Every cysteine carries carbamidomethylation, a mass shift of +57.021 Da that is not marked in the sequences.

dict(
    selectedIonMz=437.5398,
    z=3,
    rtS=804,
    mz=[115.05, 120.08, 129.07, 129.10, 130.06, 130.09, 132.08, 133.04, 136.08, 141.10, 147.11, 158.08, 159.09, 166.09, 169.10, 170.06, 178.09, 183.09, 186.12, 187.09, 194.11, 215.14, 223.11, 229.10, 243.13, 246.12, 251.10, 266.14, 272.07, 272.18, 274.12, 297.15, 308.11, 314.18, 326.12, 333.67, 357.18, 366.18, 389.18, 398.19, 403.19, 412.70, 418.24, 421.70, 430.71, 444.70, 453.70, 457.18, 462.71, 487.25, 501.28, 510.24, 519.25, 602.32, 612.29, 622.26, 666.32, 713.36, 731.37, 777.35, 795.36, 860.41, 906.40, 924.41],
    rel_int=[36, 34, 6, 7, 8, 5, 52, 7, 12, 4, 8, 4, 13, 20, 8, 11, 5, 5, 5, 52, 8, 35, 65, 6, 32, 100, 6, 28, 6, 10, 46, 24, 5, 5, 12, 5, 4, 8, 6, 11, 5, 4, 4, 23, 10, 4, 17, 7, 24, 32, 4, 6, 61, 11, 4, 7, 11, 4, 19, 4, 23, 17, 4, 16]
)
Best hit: SWIEETM[Oxidation]RDK [0.99]
Mods: oxidation on M7
Chemical formula: C55H87N15O20S
Monoisotopic mass: 1309.5973 Da
Intensity explained: 45%
Bonds covered: 7 of 9
Protein match: Kallikrein-14 (KLK14, Q9P0G3)
Protein positions: 258-267
Protein's organism: Homo sapiens
Precursor neutral mass: 1309.598 Da
Fragment ions: y1-H2O 129.10; y1-NH3 130.09; y1 147.11; imm(W) 159.09; a2 246.12; b2 274.12; y5²⁺ 333.67; y6-H2O²⁺ 389.18; y6²⁺ 398.19; y3 418.24; y7-CH4SO²⁺ 430.71; y7-H2O²⁺ 453.70; y7²⁺ 462.71; y8-CH4SO²⁺ 487.25; y4-CH4SO 501.28; y8-H2O²⁺ 510.24; y8²⁺ 519.25; y5-CH4SO 602.32; y9²⁺ 612.29; y5 666.32; y6-CH4SO 731.37; y6-H2O 777.35; y6 795.36; y7-CH4SO 860.41; y7-H2O 906.40; y7 924.41

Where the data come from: Organism: Homo sapiens. Enzyme used for proteolysis: trypsin. Ion dissociation was performed by HCD.